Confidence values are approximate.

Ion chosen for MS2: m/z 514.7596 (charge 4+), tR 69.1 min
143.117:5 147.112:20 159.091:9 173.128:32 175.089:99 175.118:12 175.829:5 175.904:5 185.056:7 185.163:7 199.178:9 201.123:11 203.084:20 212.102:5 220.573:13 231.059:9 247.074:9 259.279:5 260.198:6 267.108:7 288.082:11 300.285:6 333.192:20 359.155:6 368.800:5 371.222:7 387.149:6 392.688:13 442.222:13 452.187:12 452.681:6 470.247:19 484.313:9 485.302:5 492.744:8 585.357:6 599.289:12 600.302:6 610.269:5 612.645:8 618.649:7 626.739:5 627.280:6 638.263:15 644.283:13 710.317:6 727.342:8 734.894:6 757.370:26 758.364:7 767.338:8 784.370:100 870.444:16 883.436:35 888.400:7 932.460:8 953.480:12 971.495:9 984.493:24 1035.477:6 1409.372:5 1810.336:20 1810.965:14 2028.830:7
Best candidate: AMDDGVKELLTVGQEHWK, 0.99
Molecular formula: C90H142N24O29S
Calculated mass: 2055.0095 Da
Error: -0.1 ppm
Cleavages seen: 9 of 17
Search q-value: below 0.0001
Protein match: Sorting nexin-9 (SNX9, Q9Y5X1)
Position in protein: 408-425
Species: Homo sapiens
Neutral mass: 2055.009 Da
Order not fixed by the main ion series: A1-M2, D3-L10
Fragment ions: 147.112 = y1, 159.091 = immonium W, 173.128 = int(TV-28), 175.089 = a2, 201.123 = int(TV), 203.084 = b2, 231.059 = int(DD), 247.074 = int(MD), 267.108 = int(EH), 288.082 = int(DDG), 333.192 = y2, 387.149 = int(DDGV), 392.688 = y6^2+, 442.222 = y7^2+, 452.187 = int(GQEH), 470.247 = y3, 484.313 = int(KELL), 492.744 = y8^2+, 599.289 = y4, 618.649 = y16^3+, 710.317 = y5-17, 727.342 = y5, 767.338 = y6-17, 784.370 = y6, 883.436 = y7, 984.493 = y8

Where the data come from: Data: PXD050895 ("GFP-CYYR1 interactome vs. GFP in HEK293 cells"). The biological material was derived from Homo sapiens. Sample details: strain: HEK293; material: cell lysate; extract: GFP-Trap affinity pull-down. The digest was prepared with trypsin. Instrument: Q Exactive HF-X (fragmentation by HCD).